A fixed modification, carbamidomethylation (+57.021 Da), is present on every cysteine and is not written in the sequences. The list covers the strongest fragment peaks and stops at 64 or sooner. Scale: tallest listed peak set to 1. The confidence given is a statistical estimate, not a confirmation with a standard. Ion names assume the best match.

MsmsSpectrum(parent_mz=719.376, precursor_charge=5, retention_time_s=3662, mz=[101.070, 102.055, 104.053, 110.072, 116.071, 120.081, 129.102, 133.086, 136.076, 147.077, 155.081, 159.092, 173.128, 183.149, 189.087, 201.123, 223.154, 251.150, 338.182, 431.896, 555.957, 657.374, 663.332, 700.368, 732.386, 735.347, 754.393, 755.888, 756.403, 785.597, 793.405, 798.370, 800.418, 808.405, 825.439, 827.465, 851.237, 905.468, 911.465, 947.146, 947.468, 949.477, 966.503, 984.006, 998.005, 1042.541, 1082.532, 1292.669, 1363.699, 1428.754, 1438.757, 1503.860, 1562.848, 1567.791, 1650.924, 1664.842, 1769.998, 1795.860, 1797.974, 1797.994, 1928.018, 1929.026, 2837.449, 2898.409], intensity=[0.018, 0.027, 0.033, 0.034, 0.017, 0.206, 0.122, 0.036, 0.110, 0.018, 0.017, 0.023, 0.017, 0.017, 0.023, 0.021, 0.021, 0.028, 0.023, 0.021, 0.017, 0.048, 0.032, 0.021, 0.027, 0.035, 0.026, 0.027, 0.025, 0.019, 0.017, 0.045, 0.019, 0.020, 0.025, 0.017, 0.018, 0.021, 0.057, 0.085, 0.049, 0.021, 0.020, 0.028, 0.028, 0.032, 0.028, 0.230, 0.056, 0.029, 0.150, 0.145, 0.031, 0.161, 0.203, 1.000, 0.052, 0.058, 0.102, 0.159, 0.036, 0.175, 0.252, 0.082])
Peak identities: 1664.842 y15; 2837.449 y24; 1292.669 y11; 120.081 imm F; 1650.924 b14; 1929.026 b16; 1567.791 y14; 1797.994 b15; 1503.860 b13; 136.076 imm Y; 1363.699 y12; 1769.998 a15; 657.374 b6; 110.072 imm H; 104.053 imm M; 251.150 LH internal; 1082.532 y9; 755.888 y13²⁺; 338.182 y2; 189.087 TS internal; 223.154 LH-CO internal; 101.070 imm Q; 155.081 PG internal
First choice: KLAVNMVPFPRLHFFMPGFAPLTSRGSQQYR
Confidence in the match: fairly high
Chemical formula: C167H254N46O39S2 | Theoretical neutral mass: 3591.8748 Da | Matched intensity: 67% | Backbone bonds with an ion: 12 of 30 | Measured neutral mass: 3591.844 Da

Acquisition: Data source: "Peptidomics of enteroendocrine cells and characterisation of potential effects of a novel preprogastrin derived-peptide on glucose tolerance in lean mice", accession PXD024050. Origin (species): Mus musculus. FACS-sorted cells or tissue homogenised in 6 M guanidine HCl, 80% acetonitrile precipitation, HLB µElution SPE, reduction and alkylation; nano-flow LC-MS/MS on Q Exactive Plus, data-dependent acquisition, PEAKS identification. The protein sample was treated with trypsin for digestion.